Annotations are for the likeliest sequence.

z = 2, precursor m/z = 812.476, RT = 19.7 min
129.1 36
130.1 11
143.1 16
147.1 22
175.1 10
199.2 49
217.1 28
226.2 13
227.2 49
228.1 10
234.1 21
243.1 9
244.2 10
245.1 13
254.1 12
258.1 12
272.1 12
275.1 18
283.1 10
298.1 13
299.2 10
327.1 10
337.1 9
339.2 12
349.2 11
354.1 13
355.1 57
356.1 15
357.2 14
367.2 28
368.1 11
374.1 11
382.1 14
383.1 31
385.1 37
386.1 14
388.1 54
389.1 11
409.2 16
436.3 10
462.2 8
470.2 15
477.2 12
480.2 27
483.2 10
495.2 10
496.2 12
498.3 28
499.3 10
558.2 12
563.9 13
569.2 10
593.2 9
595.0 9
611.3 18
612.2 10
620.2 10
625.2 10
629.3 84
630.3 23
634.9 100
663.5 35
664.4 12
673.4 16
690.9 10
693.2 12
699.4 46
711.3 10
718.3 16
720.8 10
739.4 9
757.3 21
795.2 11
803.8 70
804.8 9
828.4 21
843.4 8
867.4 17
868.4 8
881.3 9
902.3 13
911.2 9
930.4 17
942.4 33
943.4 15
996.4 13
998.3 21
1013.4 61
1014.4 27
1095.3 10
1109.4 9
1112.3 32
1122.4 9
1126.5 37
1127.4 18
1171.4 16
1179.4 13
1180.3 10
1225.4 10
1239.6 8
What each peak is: {"y1 +K": 147.1, "y2 +Q": 275.1, "y5 +PQE": 629.3, "y6 +K": 757.3, "y7 +A": 828.4, "y8 +N": 942.4, "y9 +A": 1013.4, "y10 +L": 1126.5, "y10++": 563.9, "y11 +L": 1239.6, "y13++ +AS": 699.4, "b2 +LI": 227.2, "b3 +A": 298.1, "b4 +S": 385.1, "b5 +L": 498.3, "b6 +L": 611.3, "b9 +ANA": 867.4, "y1-H2O": 129.1, "y2-NH3": 258.1, "y9-NH3": 996.4, "b4-H2O": 367.2, "b5-H2O": 480.2, "a2": 199.2, "parent-H2O++": 803.8, "b5 isotope": 499.3, "y5 isotope": 630.3, "b9 isotope": 868.4, "y8 isotope": 943.4, "y9 isotope": 1014.4, "y10 isotope": 1127.4}
Possible peptides:
- LIASLLANAKPQEQK | very high
Molecular formula: C72H126N20O22
Bonds covered: 11 of 14
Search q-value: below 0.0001
Protein: Polyadenylate-binding protein (pAbp, P21187)
Residues: 555-569

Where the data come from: The study covers Drosophila melanogaster and Homo sapiens. Recorded for this sample: strain: S2. Enzymatic digestion was performed using trypsin. The mass spectrometer was Orbitrap Fusion. Fragment tolerance: 0.5 m/z.